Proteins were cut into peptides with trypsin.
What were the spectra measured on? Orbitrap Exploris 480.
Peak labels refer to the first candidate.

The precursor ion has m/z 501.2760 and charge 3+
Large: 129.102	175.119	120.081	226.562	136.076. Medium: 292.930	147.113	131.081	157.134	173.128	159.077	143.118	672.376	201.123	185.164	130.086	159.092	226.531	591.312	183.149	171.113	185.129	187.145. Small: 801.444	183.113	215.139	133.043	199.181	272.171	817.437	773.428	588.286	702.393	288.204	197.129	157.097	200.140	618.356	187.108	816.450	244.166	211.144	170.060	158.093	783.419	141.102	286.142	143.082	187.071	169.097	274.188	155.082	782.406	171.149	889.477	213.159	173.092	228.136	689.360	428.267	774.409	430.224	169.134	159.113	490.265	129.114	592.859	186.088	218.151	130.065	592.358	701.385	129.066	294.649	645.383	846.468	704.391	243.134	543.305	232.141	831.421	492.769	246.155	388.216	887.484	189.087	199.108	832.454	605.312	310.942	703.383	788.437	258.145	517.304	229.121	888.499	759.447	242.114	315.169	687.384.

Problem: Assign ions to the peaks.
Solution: 147.113 is y1 +K; 218.151 is y2 +A; 490.265 is y5 +GTN; 591.312 is y6 +T; 704.391 is y7 +L; 801.444 is y8 +P; 592.358 is y11^2+ +IRI; 672.376 is y12^2+ +C(cam); 159.077 is b2 +SA; 588.286 is b5 +C(cam)IR; 294.649 is b5^2+; 701.385 is b6 +I; 129.102 is y1-H2O; 130.086 is y1-NH3; 200.140 is y2-H2O; 201.123 is y2-NH3; 315.169 is y3-NH3; 131.081 is a2; 129.114 is imm R; 133.043 is imm C(cam); 592.859 is y11^2+ iso1

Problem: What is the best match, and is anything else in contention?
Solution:
  SAC(cam)IRIPLTGTNAK (confidence 99%)

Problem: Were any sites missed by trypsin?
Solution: 1 left uncut: after R5.